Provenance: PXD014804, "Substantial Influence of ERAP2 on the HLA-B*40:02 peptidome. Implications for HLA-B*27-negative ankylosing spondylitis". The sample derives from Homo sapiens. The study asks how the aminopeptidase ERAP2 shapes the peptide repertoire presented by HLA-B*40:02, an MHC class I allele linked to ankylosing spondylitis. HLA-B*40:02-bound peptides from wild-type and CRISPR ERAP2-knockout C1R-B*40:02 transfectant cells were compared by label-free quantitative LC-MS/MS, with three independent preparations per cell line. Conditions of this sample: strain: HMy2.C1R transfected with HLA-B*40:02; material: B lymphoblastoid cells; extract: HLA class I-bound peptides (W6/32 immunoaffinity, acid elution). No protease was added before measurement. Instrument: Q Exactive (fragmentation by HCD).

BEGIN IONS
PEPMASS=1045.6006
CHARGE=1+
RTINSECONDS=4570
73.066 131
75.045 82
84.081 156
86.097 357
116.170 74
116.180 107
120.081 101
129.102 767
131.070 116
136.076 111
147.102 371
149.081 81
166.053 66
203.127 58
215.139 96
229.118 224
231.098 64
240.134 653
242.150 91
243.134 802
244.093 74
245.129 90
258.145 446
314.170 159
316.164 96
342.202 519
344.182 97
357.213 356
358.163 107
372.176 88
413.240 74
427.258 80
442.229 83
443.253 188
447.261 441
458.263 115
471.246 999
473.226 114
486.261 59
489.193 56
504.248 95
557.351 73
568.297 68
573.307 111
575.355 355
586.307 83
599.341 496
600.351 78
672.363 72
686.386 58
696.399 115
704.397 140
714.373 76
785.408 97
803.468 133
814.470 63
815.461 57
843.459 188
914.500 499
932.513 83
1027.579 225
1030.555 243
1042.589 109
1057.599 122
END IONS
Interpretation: IEVEKPFAI, probability 90%
PTMs: none
Calculated monoisotopic mass: 1044.5855 Da
Precursor mass error: +7.4 ppm
Explained intensity: 64%
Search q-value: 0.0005
Source protein: Peptidyl-prolyl cis-trans isomerase B (PPIB, P23284)
Position in protein: 205-213
Taxon: Homo sapiens
Neutral mass: 1044.593 Da
Peak assignments: 84.081: K-17 immonium, 86.097: L/I immonium, 120.081: F immonium, 215.139: a2, 229.118: int(EV), 240.134: int(EK-18), 243.134: b2, 245.129: int(PF), 258.145: int(EK), 316.164: int(PFA), 342.202: b3, 357.213: int(VEK), 358.163: int(EVE), 443.253: a4, 447.261: y4, 471.246: b4, 575.355: y5, 599.341: b5, 686.386: y6-18, 696.399: b6, 704.397: y6, 803.468: y7, 843.459: b7, 914.500: b8, 932.513: y8, 1027.579: p-18